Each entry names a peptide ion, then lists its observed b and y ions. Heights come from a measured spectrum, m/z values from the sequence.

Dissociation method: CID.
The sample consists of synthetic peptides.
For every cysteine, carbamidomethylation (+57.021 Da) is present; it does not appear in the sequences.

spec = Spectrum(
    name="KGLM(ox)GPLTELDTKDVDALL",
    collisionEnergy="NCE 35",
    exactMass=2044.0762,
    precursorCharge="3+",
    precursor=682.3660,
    mass_to_charge=[245.186,252.136,299.208,300.662,316.223,357.204,387.224,431.250,446.243,472.250,495.261,503.265,528.792,530.318,586.305,600.317,616.324,645.345,666.848,700.876,713.401,723.390,758.390,771.917,773.440,800.427,807.924,814.449,865.438,874.488,900.956,930.487,943.492,957.498,989.515,1056.576,1102.599,1171.603,1231.642,1272.650],
    rel=[0.03,0.01,0.01,0.01,0.01,0.02,0.01,0.02,0.01,0.02,0.02,0.01,0.04,0.03,0.07,0.08,0.26,0.06,0.09,0.03,0.03,0.01,0.03,0.01,0.04,0.01,0.09,0.02,0.15,0.04,1.00,0.02,0.01,0.90,0.01,0.01,0.01,0.01,0.01,0.01],
    ann=["y2","b5^2+","b3","b6^2+","y3","b7^2+","y7^2+","y4","b4","b9^2+","y9^2+","b5","b10^2+","y5","b11^2+","b6","y11^2+","y6","y12^2+","b13^2+","b7","y13^2+","b14^2+","y14^2+","y7","y15^2+","b15^2+","b8","b16^2+","y8","b17^2+","y17^2+","b9","b18^2+","y9","b10","y10","b11","y11","b12"]
)

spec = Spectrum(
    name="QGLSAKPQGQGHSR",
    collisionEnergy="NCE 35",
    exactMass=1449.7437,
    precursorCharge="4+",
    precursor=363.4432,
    mass_to_charge=[152.749,175.119,186.087,195.435,200.109,214.442,228.619,257.128,262.151,289.479,292.649,293.171,299.171,321.159,332.177,355.856,384.867,385.189,399.210,405.727,422.562,426.218,433.715,434.238,441.569,456.231,457.241,497.762,498.267,533.281,576.797,584.290,585.336,633.339,641.311,769.370,810.447,866.423,867.468],
    rel=[0.01,0.01,0.02,0.01,0.07,0.01,0.04,0.01,0.14,0.77,0.01,0.01,0.02,0.06,0.42,0.53,1.00,1.00,0.04,0.01,0.37,0.05,0.71,0.33,0.07,0.10,0.02,0.03,0.03,0.03,0.07,0.01,0.01,0.01,0.06,0.01,0.01,0.01,0.01],
    ann=["y4^3+","y1","b2","y5^3+","y3^2+","y6^3+","y4^2+","y7^3+","y2","y8^3+","y5^2+","b6^2+","b3","y6^2+","y9^3+","y10^3+","y11^3+","y7^2+","y3","b8^2+","y12^3+","b13^3+","y8^2+","b9^2+","y13^3+","y4","b5","y9^2+","b10^2+","y10^2+","y11^2+","y5","b6","y12^2+","y6","y7","b8","y8","b9"]
)

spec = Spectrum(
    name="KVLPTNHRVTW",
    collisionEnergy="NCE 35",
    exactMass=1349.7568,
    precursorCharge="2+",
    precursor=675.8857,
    mass_to_charge=[205.097,228.171,306.145,327.203,341.255,405.213,438.307,457.236,505.762,523.317,539.355,561.314,562.304,573.841,611.838,653.398,698.373,790.457,812.416,913.464,946.558,1010.517,1045.626,1123.601,1146.674,1222.669],
    rel=[0.05,0.06,0.13,0.05,0.17,0.03,0.04,0.03,0.44,0.11,0.14,0.23,0.85,0.34,0.32,0.68,0.12,0.06,0.10,0.06,0.03,1.00,0.04,0.15,0.09,0.08],
    ann=["y1","b2","y2","b6^2+","b3","y3","b4","y7^2+","y8^2+","b9^2+","b5","y4","y9^2+","b10^2+","y10^2+","b6","y5","b7","y6","y7","b8","y8","b9","y9","b10","y10"]
)

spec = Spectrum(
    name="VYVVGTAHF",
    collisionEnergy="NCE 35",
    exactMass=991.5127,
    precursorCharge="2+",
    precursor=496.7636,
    mass_to_charge=[166.086,238.119,263.139,303.145,316.164,362.207,365.698,374.182,414.224,447.229,461.276,475.230,518.297,532.251,619.345,631.320,690.382,730.388,827.441,893.452],
    rel=[0.05,0.01,0.61,0.03,0.01,0.44,0.06,0.05,0.11,0.03,0.30,0.13,0.04,0.65,0.03,0.67,0.01,1.00,0.08,0.04],
    ann=["y1","y4^2+","b2","y2","y6^2+","b3","y7^2+","y3","b8^2+","y8^2+","b4","y4","b5","y5","b6","y6","b7","y7","b8","y8"]
)

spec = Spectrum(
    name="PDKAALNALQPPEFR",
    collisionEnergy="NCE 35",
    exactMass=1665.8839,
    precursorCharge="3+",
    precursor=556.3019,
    mass_to_charge=[171.095,175.119,213.087,226.119,242.132,274.645,322.187,323.171,341.182,355.695,387.201,391.214,412.219,447.756,451.230,479.261,483.256,511.785,536.283,548.283,560.311,592.825,596.340,628.343,645.336,663.862,673.359,710.383,773.394,781.420,785.423,886.478,894.504,957.515,1022.563],
    rel=[0.01,0.01,0.01,0.01,0.02,0.03,0.05,0.41,0.04,0.02,0.04,0.08,0.03,0.23,0.02,0.02,0.03,0.47,0.03,0.18,0.01,0.02,0.07,0.02,1.00,0.02,0.05,0.05,0.29,0.06,0.03,0.03,0.10,0.01,0.13],
    ann=["b3^2+","y1","b2","y3^2+","b5^2+","y4^2+","y2","y5^2+","b3","b7^2+","y6^2+","b8^2+","b4","b9^2+","y3","y8^2+","b5","b10^2+","y9^2+","y4","b11^2+","y10^2+","b6","y11^2+","y5","y12^2+","b13^2+","b7","y6","b8","y14^2+","y7","b9","y8","b10"]
)

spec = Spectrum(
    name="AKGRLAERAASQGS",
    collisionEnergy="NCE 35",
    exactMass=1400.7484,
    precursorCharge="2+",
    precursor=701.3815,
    mass_to_charge=[200.139,291.130,378.162,413.262,438.712,441.767,449.199,477.286,495.254,512.804,520.236,526.346,556.320,573.305,597.383,601.815,620.349,648.860,665.863,676.337,726.426,805.380,876.417,882.527,953.564,989.501,1024.601,1111.633,1145.602],
    rel=[0.02,0.01,0.03,0.19,0.03,0.33,0.05,0.10,0.01,0.21,0.02,0.07,0.23,0.20,0.22,0.39,0.33,1.00,0.07,0.86,0.79,0.06,0.37,0.10,0.01,0.55,0.02,0.01,0.01],
    ann=["b2","y3","y4","b4","y9^2+","b8^2+","y5","b9^2+","y10^2+","b10^2+","y6","b5","b11^2+","y11^2+","b6","y12^2+","b12^2+","b13^2+","y13^2+","y7","b7","y8","y9","b8","b9","y10","b10","b11","y11"]
)